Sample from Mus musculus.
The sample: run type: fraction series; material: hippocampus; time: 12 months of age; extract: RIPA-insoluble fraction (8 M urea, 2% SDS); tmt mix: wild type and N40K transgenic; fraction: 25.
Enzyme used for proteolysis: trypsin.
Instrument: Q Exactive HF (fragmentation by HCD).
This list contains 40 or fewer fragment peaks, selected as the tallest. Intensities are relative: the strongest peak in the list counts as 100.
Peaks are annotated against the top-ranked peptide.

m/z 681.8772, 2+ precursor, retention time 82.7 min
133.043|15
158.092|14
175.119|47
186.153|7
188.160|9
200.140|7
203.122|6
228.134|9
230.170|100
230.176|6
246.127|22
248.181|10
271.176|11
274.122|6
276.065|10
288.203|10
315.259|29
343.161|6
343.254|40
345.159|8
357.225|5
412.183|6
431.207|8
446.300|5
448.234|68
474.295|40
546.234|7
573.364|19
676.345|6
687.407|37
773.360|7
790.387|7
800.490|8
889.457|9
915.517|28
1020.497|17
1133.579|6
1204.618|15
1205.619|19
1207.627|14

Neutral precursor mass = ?
Mass (neutral) 1361.740 Da, computed as (m/z − 1.00728) × 2.

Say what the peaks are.
175.119 -> y1 +R, 288.203 -> y2 +I, 448.234 -> y3 +C[Carbamidomethyl], 676.345 -> y5 +LD, 790.387 -> y6 +N, 889.457 -> y7 +V, 1020.497 -> y8 +M, 343.254 -> b1 +[TMT6plex]-L, 474.295 -> b2 +M, 573.364 -> b3 +V, 687.407 -> b4 +N, 800.490 -> b5 +L, 915.517 -> b6 +D, 158.092 -> y1-NH3, 271.176 -> y2-NH3, 431.207 -> y3-NH3, 546.234 -> y4-NH3, 773.360 -> y6-NH3, 315.259 -> a1, 446.300 -> a2, 200.140 -> int. NL-CO, 228.134 -> int. NL, 246.127 -> int. C[Carbamidomethyl]I-CO, 274.122 -> int. C[Carbamidomethyl]I, 276.065 -> int. DC[Carbamidomethyl], 343.161 -> int. NLD, 345.159 -> int. MVN, 133.043 -> imm(C(cam)), 230.170 -> intact tag

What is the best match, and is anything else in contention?
  [TMT6plex]-LMVNLDC[Carbamidomethyl]IR [almost certain]

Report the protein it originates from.
Neurexin-3 (Nrxn3, Q6P9K9), residues 745 to 753 (not unique: other genes encoding it, 1).